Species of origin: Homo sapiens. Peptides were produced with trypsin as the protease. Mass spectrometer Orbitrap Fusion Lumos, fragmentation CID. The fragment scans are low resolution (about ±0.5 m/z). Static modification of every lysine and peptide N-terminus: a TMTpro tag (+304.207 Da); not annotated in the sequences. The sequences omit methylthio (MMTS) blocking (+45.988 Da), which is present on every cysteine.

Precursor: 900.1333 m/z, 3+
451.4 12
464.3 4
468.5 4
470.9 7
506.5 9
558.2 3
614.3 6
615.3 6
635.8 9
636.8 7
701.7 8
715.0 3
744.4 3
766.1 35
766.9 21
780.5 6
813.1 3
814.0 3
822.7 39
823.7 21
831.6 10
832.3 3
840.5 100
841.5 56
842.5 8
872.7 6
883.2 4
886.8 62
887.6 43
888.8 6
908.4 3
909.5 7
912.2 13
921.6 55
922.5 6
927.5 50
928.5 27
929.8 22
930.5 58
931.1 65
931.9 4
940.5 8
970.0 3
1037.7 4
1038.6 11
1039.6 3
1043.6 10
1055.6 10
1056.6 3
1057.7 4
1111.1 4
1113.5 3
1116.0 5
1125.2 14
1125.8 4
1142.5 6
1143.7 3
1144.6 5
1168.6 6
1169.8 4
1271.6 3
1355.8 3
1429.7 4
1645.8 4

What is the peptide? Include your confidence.
HQELQAMQMELQSPEYK
Probability correct: 99%

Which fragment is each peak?
y4 = 840.5; b12²⁺ = 886.8; y4+i = 841.5; y5 = 927.5; b11²⁺ = 822.7; b10²⁺ = 766.1; y5+i = 928.5; b13²⁺ = 929.8; y1 = 451.4; y6-NH3 = 1038.6; y6 = 1055.6; b8²⁺ = 635.8; b6²⁺ = 506.5; b9²⁺ = 701.7; b5 = 940.5; y5-H2O = 909.5; b5²⁺ = 470.9; b7 = 1142.5; y7 = 1168.6; y2 = 614.3; y5²⁺ = 464.3; y7+i = 1169.8; y6-H2O = 1037.7; y6+i = 1056.6; b7+i = 1143.7; y6-NH3+i = 1039.6; y9²⁺ = 715.0

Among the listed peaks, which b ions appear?
b5, b6, b7, b8, b9, b10, b11, b12 and b13.

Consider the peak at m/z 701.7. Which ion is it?
m/z 701.7 corresponds to b9²⁺, i.e. the first 9 residues (HQELQAMQM), charge 2+.

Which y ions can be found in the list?
y1, y2, y4, y5, y6, y7 and y9.